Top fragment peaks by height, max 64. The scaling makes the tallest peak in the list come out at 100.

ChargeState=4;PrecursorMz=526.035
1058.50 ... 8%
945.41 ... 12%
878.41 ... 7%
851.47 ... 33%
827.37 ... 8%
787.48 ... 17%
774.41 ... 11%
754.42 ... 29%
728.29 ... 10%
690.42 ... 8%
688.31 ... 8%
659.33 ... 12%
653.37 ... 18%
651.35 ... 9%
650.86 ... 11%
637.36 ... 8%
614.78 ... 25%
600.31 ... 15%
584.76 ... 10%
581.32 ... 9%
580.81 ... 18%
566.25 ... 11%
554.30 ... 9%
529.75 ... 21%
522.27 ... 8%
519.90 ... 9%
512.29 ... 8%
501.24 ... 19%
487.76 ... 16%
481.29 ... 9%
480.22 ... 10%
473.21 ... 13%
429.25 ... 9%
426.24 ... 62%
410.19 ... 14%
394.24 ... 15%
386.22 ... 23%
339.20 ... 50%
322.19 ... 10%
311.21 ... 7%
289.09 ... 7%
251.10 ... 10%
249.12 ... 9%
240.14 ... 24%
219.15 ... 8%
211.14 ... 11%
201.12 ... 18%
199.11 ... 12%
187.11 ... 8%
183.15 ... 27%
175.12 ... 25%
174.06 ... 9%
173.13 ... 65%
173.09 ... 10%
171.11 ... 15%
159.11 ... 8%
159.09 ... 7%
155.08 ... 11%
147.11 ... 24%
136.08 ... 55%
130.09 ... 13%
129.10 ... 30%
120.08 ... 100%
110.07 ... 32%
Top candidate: LSLHPLTAPILGNDHAEFR - 90%
Matched intensity: 28%
Cleavages seen: 7 of 18
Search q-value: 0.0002
Measured neutral mass: 2100.111 Da
Interpreted peaks: H immonium 110.07; F immonium 120.08; a2 173.13; y1 175.12; b2 201.12; y2 322.19; y8++ 473.21; y4 522.27; y9++ 529.75; y5 659.33; y8 945.41; y9 1058.50

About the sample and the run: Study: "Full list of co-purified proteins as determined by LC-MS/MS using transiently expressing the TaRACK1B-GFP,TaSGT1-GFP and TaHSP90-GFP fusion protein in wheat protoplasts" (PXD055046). Derived from Triticum aestivum. The sample: material: protoplasts; genotype: transient expression of TaSGT1-GFP; treatment: bait TaSGT1-GFP; time: 16 h after transfection; extract: immunoprecipitation eluate. Proteolysis was carried out with trypsin. The peptide ions were fragmented by HCD.